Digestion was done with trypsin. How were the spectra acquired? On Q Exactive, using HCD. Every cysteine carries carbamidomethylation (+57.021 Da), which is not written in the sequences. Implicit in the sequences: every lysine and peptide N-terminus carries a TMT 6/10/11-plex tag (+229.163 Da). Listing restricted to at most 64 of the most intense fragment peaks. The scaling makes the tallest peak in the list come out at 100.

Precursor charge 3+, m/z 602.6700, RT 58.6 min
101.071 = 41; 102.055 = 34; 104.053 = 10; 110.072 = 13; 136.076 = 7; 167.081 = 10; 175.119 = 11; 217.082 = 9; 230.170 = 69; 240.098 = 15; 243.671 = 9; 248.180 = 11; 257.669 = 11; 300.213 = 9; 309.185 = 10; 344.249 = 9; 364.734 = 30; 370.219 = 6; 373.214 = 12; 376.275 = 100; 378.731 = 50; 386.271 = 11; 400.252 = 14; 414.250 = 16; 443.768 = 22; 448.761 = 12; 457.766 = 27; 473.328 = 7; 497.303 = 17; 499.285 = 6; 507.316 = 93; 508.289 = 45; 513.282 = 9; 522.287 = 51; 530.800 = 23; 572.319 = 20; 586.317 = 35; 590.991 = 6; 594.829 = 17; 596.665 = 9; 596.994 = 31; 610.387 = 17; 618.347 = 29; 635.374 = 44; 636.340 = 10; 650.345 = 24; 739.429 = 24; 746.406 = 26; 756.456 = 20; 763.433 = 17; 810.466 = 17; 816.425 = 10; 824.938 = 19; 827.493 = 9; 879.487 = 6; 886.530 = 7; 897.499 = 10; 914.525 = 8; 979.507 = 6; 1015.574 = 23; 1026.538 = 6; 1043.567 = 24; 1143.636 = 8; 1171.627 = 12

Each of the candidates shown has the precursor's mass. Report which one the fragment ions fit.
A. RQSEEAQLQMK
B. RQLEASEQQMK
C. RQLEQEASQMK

Final answer: B, RQLEASEQQMK. The b and y ion matches total 8 for A, 18 for B and 10 for C.

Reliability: very strong
Peak assignments: 101.07 -> Imm-Q, 102.06 -> Imm-E, 104.05 -> Imm-M, 217.08 -> int. SE, 230.17 -> intact tag, 257.67 -> b2(2+), 370.22 -> b4-17(2+), 376.28 -> y1, 378.73 -> b4(2+), 386.27 -> b1, 414.25 -> b5(2+), 448.76 -> b6-18(2+), 457.77 -> b6(2+), 497.30 -> b2-17, 507.32 -> y2, 513.28 -> b7-18(2+), 522.29 -> b7(2+), 586.32 -> b8(2+), 596.67 -> precursor-18(3+), 596.99 -> precursor-17(3+), 610.39 -> b3-17, 618.35 -> y3-17, 635.37 -> y3, 650.35 -> b9(2+), 739.43 -> b4-17, 746.41 -> y4-17, 756.46 -> b4, 763.43 -> y4, 810.47 -> b5-17, 827.49 -> b5, 886.53 -> a6, 897.50 -> b6-17, 914.53 -> b6, 979.51 -> y6, 1015.57 -> a7, 1026.54 -> b7-17, 1043.57 -> b7, 1143.64 -> a8, 1171.63 -> b8